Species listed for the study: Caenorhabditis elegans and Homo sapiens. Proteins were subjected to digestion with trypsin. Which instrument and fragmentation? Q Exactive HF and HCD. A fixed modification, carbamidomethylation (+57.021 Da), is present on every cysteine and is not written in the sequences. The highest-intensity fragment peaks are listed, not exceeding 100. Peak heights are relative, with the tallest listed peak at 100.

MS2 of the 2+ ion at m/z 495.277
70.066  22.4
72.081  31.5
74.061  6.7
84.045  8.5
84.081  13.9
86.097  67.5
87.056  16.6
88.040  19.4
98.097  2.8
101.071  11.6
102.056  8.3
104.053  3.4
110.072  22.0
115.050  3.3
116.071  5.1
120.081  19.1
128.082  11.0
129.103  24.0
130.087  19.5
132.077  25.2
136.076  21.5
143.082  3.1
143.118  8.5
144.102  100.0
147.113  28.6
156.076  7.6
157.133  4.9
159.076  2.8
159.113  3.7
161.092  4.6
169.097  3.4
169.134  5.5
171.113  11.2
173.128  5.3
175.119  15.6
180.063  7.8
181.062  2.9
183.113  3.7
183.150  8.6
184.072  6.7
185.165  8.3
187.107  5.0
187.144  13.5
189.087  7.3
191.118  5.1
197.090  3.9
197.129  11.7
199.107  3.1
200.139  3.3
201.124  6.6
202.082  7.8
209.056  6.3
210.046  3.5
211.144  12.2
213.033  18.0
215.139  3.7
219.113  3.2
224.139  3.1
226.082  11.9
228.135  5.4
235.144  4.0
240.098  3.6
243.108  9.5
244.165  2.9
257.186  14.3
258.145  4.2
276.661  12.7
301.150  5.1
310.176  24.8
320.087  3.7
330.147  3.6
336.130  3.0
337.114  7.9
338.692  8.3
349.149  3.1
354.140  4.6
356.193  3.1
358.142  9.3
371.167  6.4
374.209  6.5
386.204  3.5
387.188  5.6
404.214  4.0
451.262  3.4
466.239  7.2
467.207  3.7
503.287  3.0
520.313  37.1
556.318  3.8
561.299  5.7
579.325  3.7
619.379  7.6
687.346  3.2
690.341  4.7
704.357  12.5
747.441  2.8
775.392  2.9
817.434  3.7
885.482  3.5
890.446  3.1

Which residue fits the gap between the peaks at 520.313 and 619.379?
The spacing comes out at 99.066. That corresponds to valine (V), residue mass 99.068.

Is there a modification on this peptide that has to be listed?
Nope.

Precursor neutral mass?
The calculation (m/z − 1.00728) × 2 returns 988.539 Da.

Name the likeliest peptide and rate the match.
NQQVPLYK
Probability: 0.99
Lower-ranked matches: none in contention

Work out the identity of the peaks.
P immonium (70.066), V immonium (72.081), Q-NH3 immonium (84.045), K-NH3 immonium (84.081), L/I immonium (86.097), a1 (87.056), Q immonium (101.071), y1-H2O (129.103), y1-NH3 (130.087), Y immonium (136.076), y1 (147.113), b2-NH3 (226.082), b2 (243.108), y2 (310.176), b3-NH3 (354.140), QQV internal (356.193), b3 (371.167), PLY internal (374.209), y4-NH3 (503.287), y4 (520.313), y5 (619.379), y6 (747.441)

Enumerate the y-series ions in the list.
y1, y2, y4, y5 and y6.

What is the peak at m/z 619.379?
The peak at m/z 619.379 is assigned to y5, which represents the last 5 residues (VPLYK), charge 1+.

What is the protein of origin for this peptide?
Flavin-containing monooxygenase (fmo-4, G5EDG8, Caenorhabditis elegans), residues 335 to 342.